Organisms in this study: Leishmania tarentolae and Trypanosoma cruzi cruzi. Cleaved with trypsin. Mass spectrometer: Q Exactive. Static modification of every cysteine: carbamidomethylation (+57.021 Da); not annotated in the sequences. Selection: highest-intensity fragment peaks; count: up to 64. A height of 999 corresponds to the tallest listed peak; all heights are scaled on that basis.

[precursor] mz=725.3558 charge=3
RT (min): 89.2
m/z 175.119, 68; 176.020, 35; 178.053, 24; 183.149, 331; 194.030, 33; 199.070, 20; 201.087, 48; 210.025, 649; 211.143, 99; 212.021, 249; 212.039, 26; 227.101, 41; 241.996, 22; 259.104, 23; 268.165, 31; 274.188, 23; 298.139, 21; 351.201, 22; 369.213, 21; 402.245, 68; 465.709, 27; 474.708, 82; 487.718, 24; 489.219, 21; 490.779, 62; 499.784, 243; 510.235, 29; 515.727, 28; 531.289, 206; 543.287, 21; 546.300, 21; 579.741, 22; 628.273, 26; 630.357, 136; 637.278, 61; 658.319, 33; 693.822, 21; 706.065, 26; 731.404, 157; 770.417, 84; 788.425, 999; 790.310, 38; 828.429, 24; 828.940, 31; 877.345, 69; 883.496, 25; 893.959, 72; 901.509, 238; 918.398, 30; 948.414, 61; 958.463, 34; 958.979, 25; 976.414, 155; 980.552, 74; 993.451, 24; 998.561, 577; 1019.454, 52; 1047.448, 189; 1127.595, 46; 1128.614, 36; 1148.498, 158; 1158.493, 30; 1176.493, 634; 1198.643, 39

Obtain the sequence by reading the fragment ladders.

Precursor (3+) at m/z 725.3558: neutral mass 2173.046 Da.

y ladder from the C-terminus, baseline water + proton = 19.018:
y1 175.119: +156.101 = R
y2 274.188: +99.069 = V
y3 402.245: +128.057 = Q
y4 531.289: +129.044 = E
y5 630.357: +99.068 = V
y6 731.404: +101.047 = T
y7 788.425: +57.021 = G
y8 901.509: +113.084 = L/I
y9 998.561: +97.052 = P
y10 1127.595: +129.034 = E
y11 1198.643: +71.048 = A
From: last y ion; to: whole peptide (MH+); difference: 975.41 = an open gap

Start at 1.007 (a proton) and follow the b series from the N-terminus:
b? 259.104: +258.097 = tentatively E + E
b? 790.310: +531.206 = an open gap
b? 877.345: +87.035 = S
b? 976.414: +99.069 = V
b? 1047.448: +71.034 = A
b? 1176.493: +129.045 = E

Reading, N- to C-terminus: [gap 258.097][gap 531.206]SVAEPLGTVEQVR (unresolved stretches are given as masses). L is written for L/I.

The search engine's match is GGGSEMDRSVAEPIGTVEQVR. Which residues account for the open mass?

The gap of 258.097 is GGGS, calculated 258.096.
The gap of 531.206 is EMDR, calculated 531.211.
Whole peptide: calculated 2173.043 Da, measured 2173.046.

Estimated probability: 0.99
Labelled peaks:
* 175.12 = y1
* 183.15 = internal PI-CO
* 201.09 = internal AE
* 211.14 = internal PI
* 227.10 = internal EP
* 259.10 = b4
* 268.17 = internal PIG
* 274.19 = y2
* 298.14 = internal AEP
* 369.21 = internal PIGT
* 402.25 = y3
* 490.78 = y9-H2O++
* 499.78 = y9++
* 531.29 = y4
* 579.74 = b12-H2O++
* 628.27 = b13-H2O++
* 630.36 = y5
* 637.28 = b13++
* 693.82 = b14++
* 731.40 = y6
* 770.42 = y7-H2O
* 788.43 = y7
* 790.31 = b8
* 877.35 = b9
* 883.50 = y8-H2O
* 893.96 = y16++
* 901.51 = y8
* 948.41 = a10
* 976.41 = b10
* 980.55 = y9-H2O
* 998.56 = y9
* 1019.45 = a11
* 1047.45 = b11
* 1127.60 = y10
* 1148.50 = a12
* 1158.49 = b12-H2O
* 1176.49 = b12
* 1198.64 = y11